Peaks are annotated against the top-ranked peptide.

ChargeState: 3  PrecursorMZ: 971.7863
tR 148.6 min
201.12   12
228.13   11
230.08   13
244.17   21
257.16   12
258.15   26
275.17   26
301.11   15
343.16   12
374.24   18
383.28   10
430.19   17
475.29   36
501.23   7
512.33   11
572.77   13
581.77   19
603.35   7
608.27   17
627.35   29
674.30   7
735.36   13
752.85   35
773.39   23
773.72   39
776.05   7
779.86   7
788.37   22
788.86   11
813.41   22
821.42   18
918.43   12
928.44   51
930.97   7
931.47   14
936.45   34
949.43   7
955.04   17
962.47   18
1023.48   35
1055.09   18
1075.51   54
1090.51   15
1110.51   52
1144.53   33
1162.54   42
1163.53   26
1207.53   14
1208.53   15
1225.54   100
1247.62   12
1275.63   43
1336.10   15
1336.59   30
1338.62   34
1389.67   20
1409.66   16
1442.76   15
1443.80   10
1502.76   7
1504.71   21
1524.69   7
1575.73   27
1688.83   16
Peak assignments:
int(SL)	201.12
int(LN)	228.13
int(ND)	230.08
y2-H2O	257.16
y2-NH3	258.15
y2	275.17
int(NDA)	301.11
int(LND)	343.16
y3	374.24
b3	383.28
int(SLND)	430.19
y4	475.29
b4	512.33
b10-H2O++	572.77
b10++	581.77
y5	603.35
b5	627.35
b13++	752.85
b14-NH3++	779.86
b14++	788.37
b7	813.41
y7	821.42
y8-H2O	918.43
b8	928.44
y8	936.45
y9	1023.48
b9	1075.51
y10	1110.51
b10-H2O	1144.53
b10	1162.54
y11-H2O	1207.53
y11-NH3	1208.53
y11	1225.54
a11	1247.62
b11	1275.63
y12	1338.62
b12	1389.67
y13	1409.66
b13	1504.71
y14	1524.69
b14	1575.73
b15	1688.83
First choice: RLLEDGEDFSLNDALDSSN(+0.98)SMQTVQK - 98%
Chemical formula: C120H193N33O49S | Precursor error: +0.9 ppm | Bonds covered: 20 of 25 | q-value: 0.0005 | Species: Mus musculus | Measured neutral mass: 2912.337 Da

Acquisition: Sample origin: Mus musculus. Recorded for this sample: material: primary hepatocytes; genotype: liver-specific Cluh knockout. Proteins were subjected to digestion with trypsin. Fragmentation: HCD; instrument: Q Exactive.